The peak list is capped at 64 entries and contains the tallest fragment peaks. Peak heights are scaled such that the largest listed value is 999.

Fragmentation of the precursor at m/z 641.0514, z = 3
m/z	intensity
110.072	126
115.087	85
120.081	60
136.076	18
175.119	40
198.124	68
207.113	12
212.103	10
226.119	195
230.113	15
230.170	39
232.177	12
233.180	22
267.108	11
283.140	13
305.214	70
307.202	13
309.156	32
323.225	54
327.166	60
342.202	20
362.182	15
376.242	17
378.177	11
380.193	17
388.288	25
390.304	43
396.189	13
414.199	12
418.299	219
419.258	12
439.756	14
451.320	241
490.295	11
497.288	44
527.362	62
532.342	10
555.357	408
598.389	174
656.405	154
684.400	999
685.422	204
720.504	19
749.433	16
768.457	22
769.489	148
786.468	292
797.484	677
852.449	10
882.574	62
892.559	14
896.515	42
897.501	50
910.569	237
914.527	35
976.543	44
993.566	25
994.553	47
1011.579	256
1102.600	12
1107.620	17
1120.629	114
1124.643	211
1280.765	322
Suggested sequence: [+304.2071]-IHELLPQTSFK[+304.2071] [confident, 99%]
Modifications: a TMTpro tag on the N-terminus and a TMTpro tag on K11
Elemental formula: C77[13C]14H147N17[15N]4O23
Error: -0.3 ppm
Explained intensity: 81%
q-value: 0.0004
Stretches of unproven order: none
Explained peaks:
y(1)	451.320
y(2)	598.389
y(3)	685.422
y(4)	786.468
y(5)	914.527
y(6)	1011.579
b(1)	418.299
b(2)	555.357
b(3)	684.400
b(4)	797.484
b(5)	910.569
y(4)-H2O	768.457
y(5)-H2O	896.515
y(5)-NH3	897.501
y(6)-H2O	993.566
y(6)-NH3	994.553
y(6)-H2O²⁺	497.288
b(5)-H2O	892.559
a(1)	390.304
a(2)	527.362
a(3)	656.405
a(4)	769.489
a(5)	882.574
int(PQ-CO)	198.124
int(QT-H2O)	212.103
int(PQ)	226.119
int(QT)	230.113
int(HE)	267.108
int(PQT-H2O)	309.156
int(PQT)	327.166
int(HEL-H2O)	362.182
int(HEL)	380.193
int(PQTS)	414.199
imm(H)	110.072
imm(F)	120.081
intact tag	305.214

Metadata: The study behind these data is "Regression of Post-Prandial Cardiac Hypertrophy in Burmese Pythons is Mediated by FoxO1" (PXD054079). The sample originates from Python bivittatus. The sample: material: heart ventricle tissue; mixed: pooled feeding timepoints (TMT multiplex). enzyme=trypsin. These spectra were measured on Q Exactive HF-X. Peaks come from MaxQuant's processed lists, in which most multiply charged fragments are given as 1+.